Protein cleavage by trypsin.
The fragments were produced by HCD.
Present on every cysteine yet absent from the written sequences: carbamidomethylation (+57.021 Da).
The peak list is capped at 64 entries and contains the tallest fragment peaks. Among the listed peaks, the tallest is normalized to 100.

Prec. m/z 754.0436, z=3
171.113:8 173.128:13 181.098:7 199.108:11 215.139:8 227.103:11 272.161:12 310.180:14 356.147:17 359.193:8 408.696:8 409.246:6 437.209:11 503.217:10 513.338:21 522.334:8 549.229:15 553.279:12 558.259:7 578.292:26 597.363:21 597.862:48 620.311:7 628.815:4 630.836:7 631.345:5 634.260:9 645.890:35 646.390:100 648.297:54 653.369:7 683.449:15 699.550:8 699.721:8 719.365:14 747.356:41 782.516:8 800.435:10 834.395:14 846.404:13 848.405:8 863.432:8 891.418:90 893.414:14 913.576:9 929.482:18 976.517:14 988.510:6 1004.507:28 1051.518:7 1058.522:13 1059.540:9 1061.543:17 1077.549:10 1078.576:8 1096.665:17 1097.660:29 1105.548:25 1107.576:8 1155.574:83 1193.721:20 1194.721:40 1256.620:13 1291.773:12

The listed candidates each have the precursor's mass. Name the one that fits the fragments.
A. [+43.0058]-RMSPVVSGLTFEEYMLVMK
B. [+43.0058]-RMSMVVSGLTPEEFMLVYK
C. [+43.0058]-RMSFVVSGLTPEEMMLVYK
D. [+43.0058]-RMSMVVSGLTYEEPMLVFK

Option B.

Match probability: 0.99
Matched peaks: 171.113 (internal GL) | 181.098 (internal TP-H2O) | 199.108 (internal TP) | 215.139 (internal LT) | 227.103 (internal PE) | 272.161 (internal GLT) | 310.180 (y2) | 356.147 (internal PEE) | 359.193 (internal SGLT) | 408.696 (b7-H2O++) | 409.246 (y3) | 437.209 (b8-H2O++) | 503.217 (internal PEEF) | 522.334 (y4) | 549.229 (b4) | 553.279 (b10++) | 578.292 (y9++) | 628.815 (y10++) | 648.297 (b5) | 653.369 (y5) | 719.365 (a6) | 747.356 (b6) | 800.435 (y6) | 834.395 (b7) | 891.418 (b8) | 929.482 (y7) | 1004.507 (b9) | 1058.522 (y8) | 1077.549 (a10) | 1105.548 (b10) | 1155.574 (y9) | 1256.620 (y10)